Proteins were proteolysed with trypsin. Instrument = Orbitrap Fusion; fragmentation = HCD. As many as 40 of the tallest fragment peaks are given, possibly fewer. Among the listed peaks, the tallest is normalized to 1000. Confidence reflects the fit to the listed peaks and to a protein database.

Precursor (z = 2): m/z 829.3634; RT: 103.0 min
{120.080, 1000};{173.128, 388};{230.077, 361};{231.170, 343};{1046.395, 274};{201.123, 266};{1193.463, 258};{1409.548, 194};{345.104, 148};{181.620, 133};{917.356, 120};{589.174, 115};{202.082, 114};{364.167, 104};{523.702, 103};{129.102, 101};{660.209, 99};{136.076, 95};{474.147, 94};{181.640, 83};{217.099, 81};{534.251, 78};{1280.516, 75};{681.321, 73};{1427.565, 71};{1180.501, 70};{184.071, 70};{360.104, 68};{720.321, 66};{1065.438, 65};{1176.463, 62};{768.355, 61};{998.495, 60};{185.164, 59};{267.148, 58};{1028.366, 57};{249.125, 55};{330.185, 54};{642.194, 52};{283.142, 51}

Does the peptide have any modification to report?
No, none.

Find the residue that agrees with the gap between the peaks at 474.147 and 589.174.
A difference of 115.027 is observed; it matches aspartate (D), residue mass 115.027.

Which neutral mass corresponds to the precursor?
Mass (neutral) 1656.712 Da, computed as (m/z − 1.00728) × 2.

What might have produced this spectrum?
1. NDDEDAKEEFFSLV 0.99

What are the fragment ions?
ion	m/z
imm. F	120.080
int SL-CO	173.128
int SL	201.123
a2	202.082
b2	230.077
y2	231.170
b3	345.104
int DDE	360.104
b4	474.147
b9²⁺	523.702
b5	589.174
b6-H2O	642.194
b6	660.209
b8	917.356
b9	1046.395
b10	1193.463
b12-H2O	1409.548
b12	1427.565

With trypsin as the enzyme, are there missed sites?
The peptide has 1, after K7.

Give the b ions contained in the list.
b2, b3, b4, b5, b6, b8, b9, b10 and b12.

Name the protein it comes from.
Large ribosomal subunit protein eL31z (RPL31A, Q9SLL7), residues 84 to 97 (other genes whose proteins hold it: 5).